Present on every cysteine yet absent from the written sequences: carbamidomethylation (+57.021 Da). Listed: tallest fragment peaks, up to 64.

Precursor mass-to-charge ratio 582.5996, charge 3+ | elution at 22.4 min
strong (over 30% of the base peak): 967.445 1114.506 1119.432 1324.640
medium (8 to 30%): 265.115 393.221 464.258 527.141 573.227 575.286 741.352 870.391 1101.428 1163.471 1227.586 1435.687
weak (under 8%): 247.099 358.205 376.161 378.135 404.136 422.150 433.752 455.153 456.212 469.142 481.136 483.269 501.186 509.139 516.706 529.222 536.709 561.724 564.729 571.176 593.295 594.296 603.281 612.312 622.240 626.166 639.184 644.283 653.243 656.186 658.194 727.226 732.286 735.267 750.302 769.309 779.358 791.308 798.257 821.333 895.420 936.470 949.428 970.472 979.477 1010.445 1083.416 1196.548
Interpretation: EYEPLFPEEEHQAK (prob. 99%)
Modified residues: none
Formula: C79H112N18O27
Explained intensity: 56%
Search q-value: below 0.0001
From protein: Altered inheritance of mitochondria protein 21 (PDIGIT_LOCUS13739, A0A9W4USB4)
Protein's organism: Periconia digitata
Peak labels:
y(4): 483.27
y(5): 612.31
y(6): 741.35
y(7): 870.39
y(8): 967.45
y(9): 1114.51
y(10): 1227.59
y(11): 1324.64
b(3): 422.15
b(6): 779.36
y(5)-H2O: 594.30
y(8)-H2O: 949.43
y(12)-H2O: 1435.69
a(2): 265.12
internal-PEEEH: 622.24
internal-PEEEHQ: 750.30

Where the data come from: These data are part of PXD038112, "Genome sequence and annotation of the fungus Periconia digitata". The biological material was derived from Periconia digitata. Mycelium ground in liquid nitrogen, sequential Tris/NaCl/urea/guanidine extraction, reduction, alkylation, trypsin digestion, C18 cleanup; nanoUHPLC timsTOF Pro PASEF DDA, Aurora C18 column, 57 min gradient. Conditions of this sample: strain: Y3 (CNCM I-4278); material: mycelium. The peptides result from digestion with trypsin. Measurements were performed with timsTOF Pro as the instrument.